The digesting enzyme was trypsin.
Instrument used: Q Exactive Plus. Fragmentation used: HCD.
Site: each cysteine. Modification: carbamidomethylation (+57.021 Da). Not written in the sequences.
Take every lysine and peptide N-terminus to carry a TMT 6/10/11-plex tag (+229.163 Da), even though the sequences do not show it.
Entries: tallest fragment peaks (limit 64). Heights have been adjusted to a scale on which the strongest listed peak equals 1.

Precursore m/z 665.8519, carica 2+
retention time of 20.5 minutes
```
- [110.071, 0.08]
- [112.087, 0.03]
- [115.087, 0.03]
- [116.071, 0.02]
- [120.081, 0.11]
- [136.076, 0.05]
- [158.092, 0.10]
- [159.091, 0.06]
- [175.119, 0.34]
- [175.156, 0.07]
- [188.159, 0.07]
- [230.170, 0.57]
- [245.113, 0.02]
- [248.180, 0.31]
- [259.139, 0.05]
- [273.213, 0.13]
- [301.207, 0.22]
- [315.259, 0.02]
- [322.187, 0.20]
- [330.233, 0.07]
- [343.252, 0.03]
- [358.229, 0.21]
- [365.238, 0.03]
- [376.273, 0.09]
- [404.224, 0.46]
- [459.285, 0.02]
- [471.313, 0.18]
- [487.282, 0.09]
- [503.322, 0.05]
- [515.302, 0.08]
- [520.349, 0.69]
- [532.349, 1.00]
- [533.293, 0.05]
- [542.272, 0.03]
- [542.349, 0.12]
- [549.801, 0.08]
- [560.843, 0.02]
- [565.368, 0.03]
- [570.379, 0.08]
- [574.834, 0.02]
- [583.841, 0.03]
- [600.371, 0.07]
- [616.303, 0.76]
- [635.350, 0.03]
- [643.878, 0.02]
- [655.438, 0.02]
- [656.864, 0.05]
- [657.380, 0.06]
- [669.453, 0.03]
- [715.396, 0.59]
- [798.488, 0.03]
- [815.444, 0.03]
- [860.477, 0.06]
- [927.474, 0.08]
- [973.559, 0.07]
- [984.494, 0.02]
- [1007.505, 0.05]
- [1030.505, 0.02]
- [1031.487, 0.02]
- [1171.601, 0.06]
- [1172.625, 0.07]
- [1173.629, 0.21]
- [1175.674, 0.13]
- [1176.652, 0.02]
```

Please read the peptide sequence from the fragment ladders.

Precursor m/z 665.8519 at 2+ works out to 1329.689 Da neutral mass.

Start at 19.018 (water plus a proton) and follow the y series from the C-terminus:
y1 175.119: +156.101 = R
y? 404.224: +229.105 = a gap that may be Q + T (this step gives no order)
y? 616.303: +212.079 = a gap that may be D + P (this step gives no order)
Delta (MH+ - last y): 714.39 = residues left unassigned

b ions: N-terminus first, starting mass one proton (1.007):
b1 301.207: +300.200 = A with the terminal +229.16
b2 487.282: +186.075 = W
b3 600.371: +113.089 = L/I
b4 715.396: +115.025 = D
b6 927.474: +212.078 = a gap that may be D + P (this step gives no order)
b7 984.494: +57.020 = G
End of the b ladder to MH+ - H2O: 328.19 = residues left unassigned

Across the two ladders, b 984.494 to the complement of y 175.119: 172.09 = a gap that may be A + T (this step gives no order)

These singly charged ions give only part of the sequence: AWLD[212.078]G[172.09]R. Any L could be I.

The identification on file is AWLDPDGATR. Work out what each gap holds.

212.078 Da is PD, whose residues add up to 212.080.
172.09 Da is AT, whose residues add up to 172.085.
Its calculated mass is 1329.688 Da, and the precursor gives 1329.689.

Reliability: 0.99
Fragment assignments:
m/z 616.303: y6+
m/z 715.396: b4+
m/z 230.170: tag ion
m/z 404.224: y4+
m/z 175.119: y1+
m/z 301.207: b1+
m/z 273.213: a1+
m/z 158.092: y1-NH3+
m/z 487.282: b2+
m/z 927.474: b6+
m/z 600.371: b3+
m/z 159.091: immonium W
m/z 259.139: y2-NH3+
m/z 112.087: immonium R-NH3
m/z 984.494: b7+